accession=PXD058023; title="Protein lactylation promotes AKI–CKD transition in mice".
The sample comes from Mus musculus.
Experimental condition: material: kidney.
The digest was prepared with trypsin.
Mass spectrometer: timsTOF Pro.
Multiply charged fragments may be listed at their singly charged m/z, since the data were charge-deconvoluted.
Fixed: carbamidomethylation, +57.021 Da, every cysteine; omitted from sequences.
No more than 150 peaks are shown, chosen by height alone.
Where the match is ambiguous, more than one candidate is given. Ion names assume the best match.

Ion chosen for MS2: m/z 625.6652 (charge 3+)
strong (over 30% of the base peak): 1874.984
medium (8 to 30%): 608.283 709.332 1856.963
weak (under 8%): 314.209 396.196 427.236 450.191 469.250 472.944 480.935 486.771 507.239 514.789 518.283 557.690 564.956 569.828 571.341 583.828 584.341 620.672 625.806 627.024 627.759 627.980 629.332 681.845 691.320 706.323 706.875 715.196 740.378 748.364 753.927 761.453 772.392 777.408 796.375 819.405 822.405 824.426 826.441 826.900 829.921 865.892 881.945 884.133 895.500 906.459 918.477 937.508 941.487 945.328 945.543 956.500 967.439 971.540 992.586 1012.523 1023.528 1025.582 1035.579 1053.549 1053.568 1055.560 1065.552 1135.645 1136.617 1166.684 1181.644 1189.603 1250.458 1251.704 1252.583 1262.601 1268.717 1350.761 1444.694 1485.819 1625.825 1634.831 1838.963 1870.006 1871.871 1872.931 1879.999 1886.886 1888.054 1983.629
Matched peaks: [(507.239, "y_4"), (608.283, "y_5"), (709.332, "y_6"), (822.405, "y_7"), (740.378, "b_5"), (427.236, "b_6(2+)"), (1053.568, "b_8"), (1166.684, "b_9"), (583.828, "b_9(2+)"), (691.320, "y_6-H2O"), (918.477, "y_8-NH3"), (1035.579, "b_8-H2O"), (518.283, "b_8-H2O(2+)"), (1350.761, "b_11-H2O"), (1025.582, "a_8"), (1874.984, "precursor")]
Top candidate: LQM[Oxidation]K[hydroxyisobutyryl]HLSLLTTMSNR (confidence 35%)